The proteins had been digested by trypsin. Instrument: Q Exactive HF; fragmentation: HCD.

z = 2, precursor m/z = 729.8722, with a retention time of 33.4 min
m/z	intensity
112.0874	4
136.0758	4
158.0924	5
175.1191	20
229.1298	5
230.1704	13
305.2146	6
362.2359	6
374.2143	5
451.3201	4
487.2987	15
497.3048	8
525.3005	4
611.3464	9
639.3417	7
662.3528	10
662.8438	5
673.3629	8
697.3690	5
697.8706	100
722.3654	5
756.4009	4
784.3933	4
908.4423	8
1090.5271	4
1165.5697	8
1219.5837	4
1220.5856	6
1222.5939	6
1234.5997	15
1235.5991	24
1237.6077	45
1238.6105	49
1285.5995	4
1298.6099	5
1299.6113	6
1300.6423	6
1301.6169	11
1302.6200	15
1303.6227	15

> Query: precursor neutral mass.
1457.730 Da, where the mass equals 2 times (m/z − 1.00728).

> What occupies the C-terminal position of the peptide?
Arginine [R].

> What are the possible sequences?
[+304.2071]-GYNM[+15.9949]GELGAAR
Chance of being right: 99%

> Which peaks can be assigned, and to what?
697.8706 [parent-CH4SO^2], 175.1191 [y1], 487.2987 [y5], 611.3464 [a3], 908.4423 [b6-CH4SO], 673.3629 [y7], 497.3048 [a2], 639.3417 [b3], 305.2146 [tag ion], 362.2359 [b1], 158.0924 [y1-NH3], 374.2143 [y4], 229.1298 [y2-NH3], 525.3005 [b2], 136.0758 [imm. Y], 112.0874 [imm. R-NH3], 756.4009 [y8-CH4SO]

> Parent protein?
Protein TOC75-3, chloroplastic (TOC75-3, Q9STE8), residues 725 to 735 (other genes whose proteins hold it: 4).

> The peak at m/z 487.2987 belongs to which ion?
m/z 487.2987 is identified as y5, representing the last 5 residues (LGAAR), charge 1+.